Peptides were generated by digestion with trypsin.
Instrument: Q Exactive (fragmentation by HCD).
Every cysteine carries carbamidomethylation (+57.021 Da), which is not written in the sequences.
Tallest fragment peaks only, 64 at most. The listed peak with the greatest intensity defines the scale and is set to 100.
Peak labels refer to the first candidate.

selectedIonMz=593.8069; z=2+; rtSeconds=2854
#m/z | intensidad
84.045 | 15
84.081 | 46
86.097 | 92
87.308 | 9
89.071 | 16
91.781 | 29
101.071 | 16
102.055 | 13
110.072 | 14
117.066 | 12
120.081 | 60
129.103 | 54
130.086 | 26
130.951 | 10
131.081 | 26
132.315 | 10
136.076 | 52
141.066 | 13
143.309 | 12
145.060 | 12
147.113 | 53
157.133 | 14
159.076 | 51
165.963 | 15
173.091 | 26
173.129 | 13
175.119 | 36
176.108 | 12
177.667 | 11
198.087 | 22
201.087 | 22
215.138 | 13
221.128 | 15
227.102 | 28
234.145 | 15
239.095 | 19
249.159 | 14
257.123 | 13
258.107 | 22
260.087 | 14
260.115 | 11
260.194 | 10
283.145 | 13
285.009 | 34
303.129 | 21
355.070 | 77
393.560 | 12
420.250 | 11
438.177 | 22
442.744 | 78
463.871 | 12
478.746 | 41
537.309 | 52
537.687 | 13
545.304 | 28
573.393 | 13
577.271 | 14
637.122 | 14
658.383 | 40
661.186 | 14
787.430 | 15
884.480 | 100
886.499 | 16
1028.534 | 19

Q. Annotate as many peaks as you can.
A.
y1 +R: 175.119
y4 +QEL: 545.304
y5 +I: 658.383
y6 +E: 787.430
y7 +P: 884.480
y7(2+): 442.744
y9 +GS: 1028.534
b2 +AS: 159.076
b4 +GS: 303.129
b2-18: 141.066
b3-18: 198.087
a2: 131.081
imm. E-18: 84.045
imm. L/I: 86.097
imm. Q: 101.071
imm. E: 102.055

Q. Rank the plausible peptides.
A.
#1 ASGSPEIQELR - 0.99

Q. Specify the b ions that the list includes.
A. b2 and b4.

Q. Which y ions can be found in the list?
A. y1, y4, y5, y6, y7 and y9.

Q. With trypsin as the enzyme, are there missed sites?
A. The peptide contains none.

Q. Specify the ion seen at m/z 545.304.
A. The peak at m/z 545.304 belongs to y4, i.e. the last 4 residues (QELR), charge 1+.